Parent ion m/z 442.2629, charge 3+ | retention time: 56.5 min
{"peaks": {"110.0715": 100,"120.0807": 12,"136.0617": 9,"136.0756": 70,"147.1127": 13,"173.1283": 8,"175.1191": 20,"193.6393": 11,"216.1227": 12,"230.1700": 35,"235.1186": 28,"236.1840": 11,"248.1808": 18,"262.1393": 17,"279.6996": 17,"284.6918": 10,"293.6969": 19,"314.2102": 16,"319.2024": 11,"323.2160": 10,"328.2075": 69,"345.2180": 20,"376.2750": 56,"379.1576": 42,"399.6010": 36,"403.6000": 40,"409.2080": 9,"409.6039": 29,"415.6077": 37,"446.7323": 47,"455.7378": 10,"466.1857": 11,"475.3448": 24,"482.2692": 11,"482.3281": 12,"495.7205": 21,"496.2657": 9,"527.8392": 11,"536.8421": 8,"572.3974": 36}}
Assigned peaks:
y1 +K(+229.16) 376.2750
y2 +V 475.3448
y3 +P 572.3974
b1(2+) +(+229.16)-R 193.6393
b3(2+) +LS 293.6969
b2-17 482.3281
b3-18(2+) 284.6918
b4-98(2+) 328.2075
parent-98(3+) 409.6039
intact tag 230.1700
Leading candidate: (+229.16)-RLSS(+79.97)PVK(+229.16) (probable); alternatively (+229.16)-RLS(+79.97)SPVK(+229.16) (outside chance)
Localization is not certain.
PTMs: a TMT 6/10/11-plex tag on the N-terminus, phosphorylation on S4 and a TMT 6/10/11-plex tag on K7 | Formula: C50[13C]8H104N13[15N]2O17P | Calculated mass: 1323.7681 Da | Error: -1.0 ppm | Bonds covered: 5 of 6 | Protein match: MAP7 domain-containing protein 2 (Map7d2, A2AG50) | Protein positions: 329-335 | Taxon: Mus musculus | Order not fixed by the main ion series: L2-S3

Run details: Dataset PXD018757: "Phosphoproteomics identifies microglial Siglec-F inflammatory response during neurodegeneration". Sample organism: Mus musculus. Recorded for this sample: method: TMT labelled, phosphopeptide enrichment, LC-MS/MS. Proteolytic enzyme: trypsin. Note that fragmentation was by HCD.